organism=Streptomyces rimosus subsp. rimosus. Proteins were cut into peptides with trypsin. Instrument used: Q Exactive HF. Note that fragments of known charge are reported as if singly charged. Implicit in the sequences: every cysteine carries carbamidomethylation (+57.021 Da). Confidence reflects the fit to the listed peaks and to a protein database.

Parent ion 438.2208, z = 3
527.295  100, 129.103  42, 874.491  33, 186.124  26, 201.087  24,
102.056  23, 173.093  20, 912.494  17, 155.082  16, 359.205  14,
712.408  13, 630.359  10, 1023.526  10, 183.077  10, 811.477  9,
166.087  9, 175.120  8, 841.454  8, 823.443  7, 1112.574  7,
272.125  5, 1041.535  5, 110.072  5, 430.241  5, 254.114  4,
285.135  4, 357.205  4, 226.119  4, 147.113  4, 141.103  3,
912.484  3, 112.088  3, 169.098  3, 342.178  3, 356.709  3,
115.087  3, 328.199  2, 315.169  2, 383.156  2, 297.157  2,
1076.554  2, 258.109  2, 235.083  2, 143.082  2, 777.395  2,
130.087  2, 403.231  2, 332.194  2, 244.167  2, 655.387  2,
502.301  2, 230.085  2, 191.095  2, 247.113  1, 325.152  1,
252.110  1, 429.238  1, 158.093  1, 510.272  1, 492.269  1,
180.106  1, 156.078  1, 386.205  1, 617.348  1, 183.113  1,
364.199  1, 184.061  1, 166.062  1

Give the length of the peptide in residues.
Length: 13 residues.

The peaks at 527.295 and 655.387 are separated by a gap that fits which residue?
A difference of 128.092 is observed; it matches lysine (K), residue mass 128.095.

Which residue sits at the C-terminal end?
It is arginine (R).

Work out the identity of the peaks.
y1 +R 175.120
y3 +PS 359.205
y3^2 180.106
y4 +A 430.241
y5 +P 527.295
y6 +K 655.387
y6^2 328.199
y7 +G 712.408
y7^2 356.709
y8 +E 841.454
y9 +A 912.494
y10 +E 1041.535
y11 +A 1112.574
b2 +EA 201.087
b3 +A 272.125
y1-NH3 158.093
y3-NH3 342.178
y5-NH3 510.272
y8-H2O 823.443
y10-H2O 1023.526
b2-H2O 183.077
b3-H2O 254.114
b4-H2O 383.156
a1 102.056
a2 173.093
internal-AA-CO 115.087
internal-PA-CO 141.103
internal-AA 143.082
internal-PA 169.098
internal-GK 186.124
internal-AEG 258.109
internal-EGK-H2O 297.157
internal-EGK 315.169
internal-AEGK 386.205
immonium R-NH3 112.088

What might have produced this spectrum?
EAAEAEGKPAPSR 99%

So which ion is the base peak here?
At m/z 527.295: y5, corresponding to the last 5 residues (PAPSR), charge 1+.

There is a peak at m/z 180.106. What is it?
The ion at m/z 180.106 is y3^2, corresponding to the last 3 residues (PSR), charge 2+.

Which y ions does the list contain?
y1, y3, y4, y5, y6, y7, y8, y9, y10 and y11.